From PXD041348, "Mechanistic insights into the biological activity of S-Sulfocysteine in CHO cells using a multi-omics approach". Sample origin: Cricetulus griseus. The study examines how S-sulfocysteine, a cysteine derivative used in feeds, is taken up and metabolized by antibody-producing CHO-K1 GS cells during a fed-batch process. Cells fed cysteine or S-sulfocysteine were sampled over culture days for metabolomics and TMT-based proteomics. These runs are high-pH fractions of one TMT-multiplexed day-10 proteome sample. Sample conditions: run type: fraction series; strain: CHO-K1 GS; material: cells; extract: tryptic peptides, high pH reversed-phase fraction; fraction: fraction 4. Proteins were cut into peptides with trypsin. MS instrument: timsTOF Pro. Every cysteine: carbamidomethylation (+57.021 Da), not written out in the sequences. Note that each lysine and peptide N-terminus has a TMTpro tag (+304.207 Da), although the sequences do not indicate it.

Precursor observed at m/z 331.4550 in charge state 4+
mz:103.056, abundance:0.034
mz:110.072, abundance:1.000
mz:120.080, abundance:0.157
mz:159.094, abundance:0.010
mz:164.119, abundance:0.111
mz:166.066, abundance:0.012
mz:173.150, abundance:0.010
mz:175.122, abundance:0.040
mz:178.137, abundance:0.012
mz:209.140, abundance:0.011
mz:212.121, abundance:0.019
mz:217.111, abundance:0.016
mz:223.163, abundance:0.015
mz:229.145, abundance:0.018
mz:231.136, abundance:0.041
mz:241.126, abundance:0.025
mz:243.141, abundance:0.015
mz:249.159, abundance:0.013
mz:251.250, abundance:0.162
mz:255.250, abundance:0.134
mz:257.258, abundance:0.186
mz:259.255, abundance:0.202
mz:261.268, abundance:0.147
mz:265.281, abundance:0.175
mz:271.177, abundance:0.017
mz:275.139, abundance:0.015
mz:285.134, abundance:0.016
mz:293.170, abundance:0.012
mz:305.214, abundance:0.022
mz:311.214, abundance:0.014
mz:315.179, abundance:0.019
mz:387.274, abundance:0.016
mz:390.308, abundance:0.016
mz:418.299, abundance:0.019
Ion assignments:
H immonium 110.072
F immonium 120.080
y1 175.122
y2-17 271.177
internal-FH 285.134
tag ion 305.214
y3 387.274
a1 390.308
b1 418.299
ID: LHPFHVIR [probable]
Modified residues: only the fixed ones
Chemical formula: C57[13C]7H100N16[15N]2O12
Calculated mass: 1321.7944 Da
Intensity explained: 48%
Observed mass: 1321.791 Da